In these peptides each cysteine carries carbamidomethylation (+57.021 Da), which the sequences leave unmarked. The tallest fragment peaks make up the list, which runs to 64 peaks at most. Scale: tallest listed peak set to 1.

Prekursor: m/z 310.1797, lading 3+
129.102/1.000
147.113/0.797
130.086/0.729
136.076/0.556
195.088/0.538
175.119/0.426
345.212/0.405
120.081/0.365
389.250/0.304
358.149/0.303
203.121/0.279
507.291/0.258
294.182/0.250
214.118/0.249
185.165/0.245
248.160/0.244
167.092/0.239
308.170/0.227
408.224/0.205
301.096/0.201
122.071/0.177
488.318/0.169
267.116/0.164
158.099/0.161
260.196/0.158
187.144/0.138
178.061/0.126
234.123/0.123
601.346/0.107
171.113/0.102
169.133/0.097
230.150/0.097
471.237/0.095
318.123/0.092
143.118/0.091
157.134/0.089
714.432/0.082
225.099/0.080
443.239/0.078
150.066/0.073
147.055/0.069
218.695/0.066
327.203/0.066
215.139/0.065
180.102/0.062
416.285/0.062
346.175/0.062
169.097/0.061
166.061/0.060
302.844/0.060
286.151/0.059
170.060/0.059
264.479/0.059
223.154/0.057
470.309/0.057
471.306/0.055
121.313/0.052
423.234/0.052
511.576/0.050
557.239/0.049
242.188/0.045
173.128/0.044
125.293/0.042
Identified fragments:
147.113 y1+
248.160 y2+
345.212 y3+
408.224 y7++
171.113 b2+
308.170 b3+
471.237 b4+
129.102 y1-H2O+
130.086 y1-NH3+
230.150 y2-H2O+
327.203 y3-H2O+
143.118 a2+
443.239 a4+
358.149 GHY internal
136.076 immonium Y
Hits:
1. LGHYLPTK	0.99
Modified residues: none
Formula: C44H69N11O11
Theoretical neutral mass: 927.5178 Da
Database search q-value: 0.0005
Protein match: Transcriptional regulator (PMI1540, B4EXX3)
Location: 140-147
Observed mass: 927.517 Da

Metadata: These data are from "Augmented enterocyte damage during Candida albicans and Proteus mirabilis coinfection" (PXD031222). Organisms in this study: Candida albicans and Proteus mirabilis HI4320. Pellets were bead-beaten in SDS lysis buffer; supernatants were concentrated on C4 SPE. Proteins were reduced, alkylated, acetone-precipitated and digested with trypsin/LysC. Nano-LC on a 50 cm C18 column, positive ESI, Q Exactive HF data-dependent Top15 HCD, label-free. Sample details: strain: HI4320; medium: KBM cell culture medium; treatment: none (unconditioned medium); time: 5 h. The digesting enzyme was trypsin. The data come from Q Exactive HF.